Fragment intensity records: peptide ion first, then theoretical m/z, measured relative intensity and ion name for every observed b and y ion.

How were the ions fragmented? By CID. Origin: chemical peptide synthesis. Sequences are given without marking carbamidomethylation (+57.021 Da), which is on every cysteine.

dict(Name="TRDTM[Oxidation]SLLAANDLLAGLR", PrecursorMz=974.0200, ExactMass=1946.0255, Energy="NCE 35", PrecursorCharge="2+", peaks=[(373.183, 1, "b_3"), (642.430, 13, "y_6"), (934.466, 2, "b_8"), (942.537, 100, "y_9"), (1013.574, 1, "y_10"), (1126.658, 2, "y_11"), (1305.610, 7, "b_12"), (1574.857, 1, "y_15")])

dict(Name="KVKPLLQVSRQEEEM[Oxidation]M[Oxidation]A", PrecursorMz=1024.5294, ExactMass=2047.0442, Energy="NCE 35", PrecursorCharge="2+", peaks=[(679.487, 5, "b_6"), (768.449, 5, "b_13^2"), (807.545, 5, "b_7"), (832.970, 18, "b_14^2"), (846.900, 9, "y_14^2"), (906.614, 32, "b_8"), (910.948, 23, "y_15^2"), (960.482, 100, "y_16^2"), (980.006, 27, "b_16^2"), (1142.445, 9, "y_9"), (1149.747, 5, "b_10"), (1241.514, 9, "y_10"), (1277.805, 5, "b_11"), (1369.572, 5, "y_11"), (1406.848, 14, "b_12"), (1535.890, 9, "b_13"), (1664.933, 9, "b_14"), (1692.793, 23, "y_14")])

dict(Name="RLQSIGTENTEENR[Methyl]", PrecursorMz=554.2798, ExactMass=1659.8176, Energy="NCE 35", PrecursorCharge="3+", peaks=[(189.135, 5, "y_1"), (199.629, 2, "b_3^2"), (270.192, 9, "b_2"), (281.135, 3, "y_4^2"), (299.687, 9, "b_5^2"), (303.178, 32, "y_2"), (328.198, 7, "b_6^2"), (331.659, 19, "y_5^2"), (378.722, 25, "b_7^2"), (388.680, 31, "y_6^2"), (398.251, 38, "b_3"), (432.220, 95, "y_3"), (443.243, 44, "b_8^2"), (453.202, 9, "y_7^2"), (485.283, 28, "b_4"), (500.265, 42, "b_9^2"), (503.725, 13, "y_8^2"), (532.236, 47, "y_9^2"), (561.263, 95, "y_4"), (588.778, 5, "y_10^2"), (598.367, 100, "b_5"), (615.310, 88, "b_11^2"), (632.294, 14, "y_11^2"), (655.389, 33, "b_6"), (662.310, 47, "y_5"), (679.831, 27, "b_12^2"), (696.323, 1, "y_12^2"), (736.852, 14, "b_13^2"), (756.436, 42, "b_7"), (776.353, 63, "y_6"), (885.479, 76, "b_8"), (905.396, 5, "y_7"), (999.522, 33, "b_9"), (1006.444, 2, "y_8"), (1063.465, 7, "y_9"), (1100.569, 2, "b_10")])

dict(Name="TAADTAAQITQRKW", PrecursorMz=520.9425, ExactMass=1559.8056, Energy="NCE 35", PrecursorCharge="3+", peaks=[(173.092, 7, "b_2"), (244.129, 1, "b_3"), (359.156, 1, "b_4"), (551.312, 4, "y_9^2"), (602.278, 6, "b_7"), (659.349, 25, "y_11^2"), (694.868, 100, "y_12^2"), (730.337, 9, "b_8")])

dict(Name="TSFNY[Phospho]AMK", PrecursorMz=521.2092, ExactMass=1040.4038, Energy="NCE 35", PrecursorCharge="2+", peaks=[(189.087, 17, "b_2"), (278.153, 5, "y_2"), (336.155, 1, "b_3"), (349.190, 7, "y_3"), (427.169, 66, "y_6^2"), (450.198, 3, "b_4"), (470.685, 22, "y_7^2"), (592.220, 13, "y_4"), (693.228, 3, "b_5"), (706.263, 41, "y_5"), (764.265, 4, "b_6"), (853.331, 100, "y_6"), (895.306, 10, "b_7"), (940.363, 7, "y_7")])

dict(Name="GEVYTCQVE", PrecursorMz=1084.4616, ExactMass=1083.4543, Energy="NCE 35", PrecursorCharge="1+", peaks=[(535.218, 5, "y_4"), (550.251, 2, "b_5"), (636.266, 9, "y_5"), (710.281, 6, "b_6"), (799.329, 10, "y_6"), (838.340, 17, "b_7"), (898.398, 6, "y_7"), (937.408, 100, "b_8")])

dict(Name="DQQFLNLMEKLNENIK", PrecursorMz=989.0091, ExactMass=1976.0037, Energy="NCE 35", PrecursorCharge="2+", peaks=[(372.151, 7, "b_3"), (374.240, 9, "y_3"), (494.277, 5, "y_8^2"), (503.282, 7, "y_4"), (519.220, 12, "b_4"), (559.797, 4, "y_9^2"), (616.339, 8, "y_10^2"), (617.325, 17, "y_5"), (624.308, 4, "b_10^2"), (632.304, 9, "b_5"), (673.361, 5, "y_11^2"), (680.850, 4, "b_11^2"), (730.409, 28, "y_6"), (737.872, 8, "b_12^2"), (746.347, 39, "b_6"), (802.393, 11, "b_13^2"), (803.437, 21, "y_13^2"), (858.504, 52, "y_7"), (859.431, 56, "b_7"), (867.466, 33, "y_14^2"), (915.956, 33, "b_15^2"), (931.496, 100, "y_15^2"), (1118.587, 35, "y_9"), (1119.514, 27, "b_9"), (1231.672, 46, "y_10"), (1247.609, 3, "b_10"), (1345.714, 62, "y_11"), (1360.693, 18, "b_11"), (1458.798, 22, "y_12"), (1474.736, 8, "b_12"), (1603.778, 13, "b_13"), (1605.867, 11, "y_13"), (1717.821, 6, "b_14"), (1733.925, 14, "y_14"), (1830.906, 3, "b_15")])